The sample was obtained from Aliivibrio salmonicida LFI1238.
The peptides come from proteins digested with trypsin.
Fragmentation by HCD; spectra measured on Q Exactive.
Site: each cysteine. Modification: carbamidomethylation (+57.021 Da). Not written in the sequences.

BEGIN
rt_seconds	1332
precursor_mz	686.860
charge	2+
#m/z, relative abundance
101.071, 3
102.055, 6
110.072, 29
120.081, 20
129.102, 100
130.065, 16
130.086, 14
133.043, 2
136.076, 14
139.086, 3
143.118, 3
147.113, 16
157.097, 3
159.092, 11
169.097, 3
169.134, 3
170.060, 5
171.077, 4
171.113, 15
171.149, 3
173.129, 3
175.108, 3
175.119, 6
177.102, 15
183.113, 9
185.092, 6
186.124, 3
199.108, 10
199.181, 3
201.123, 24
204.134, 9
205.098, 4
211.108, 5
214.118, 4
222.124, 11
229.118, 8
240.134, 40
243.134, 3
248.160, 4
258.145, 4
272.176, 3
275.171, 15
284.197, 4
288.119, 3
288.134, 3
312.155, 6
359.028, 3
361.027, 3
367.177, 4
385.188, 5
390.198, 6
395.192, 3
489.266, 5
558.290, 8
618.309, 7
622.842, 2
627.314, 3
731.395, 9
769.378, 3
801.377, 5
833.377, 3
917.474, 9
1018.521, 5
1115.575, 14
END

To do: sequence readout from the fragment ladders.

The precursor ion at m/z 686.860 carries charge 2+, so its neutral mass is 1371.705 Da.

y series, C-terminal end first, starting from the mass of water plus a proton (19.018):
y1 147.113: +128.095 = K
y2 204.134: +57.021 = G
y3 275.171: +71.037 = A
y4 390.198: +115.027 = D
y5 489.266: +99.068 = V
y6 618.309: +129.043 = E
y7 731.395: +113.086 = L/I
y8 917.474: +186.079 = W
y9 1018.521: +101.047 = T
y10 1115.575: +97.054 = P
Mass difference, last y ion to MH+: 257.14 = a gap consistent with E + K, or R + T

The steps fix [257.14 Da]PTWLEVDAGK, where a mass stands for residues that they leave open. Mass does not tell L from I, so L stands for either.

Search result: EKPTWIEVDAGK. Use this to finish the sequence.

- EK: calculated 257.138, observed 257.14
Whole peptide: calculated 1371.703 Da, measured 1371.705.

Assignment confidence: confident
Marked peaks: y1 147.113, y2 204.134, y3 275.171, y4 390.198, y5 489.266, y6 618.309, y7 731.395, y8 917.474, y9 1018.521, y10 1115.575, y10²⁺ 558.290, b2 258.145, y1-H2O 129.102, y1-NH3 130.086, y2-H2O 186.124, b2-H2O 240.134, a1 102.055, internal PTW-H2O 367.177, internal PTW 385.188, internal PTWIE 627.314, imm. W 159.092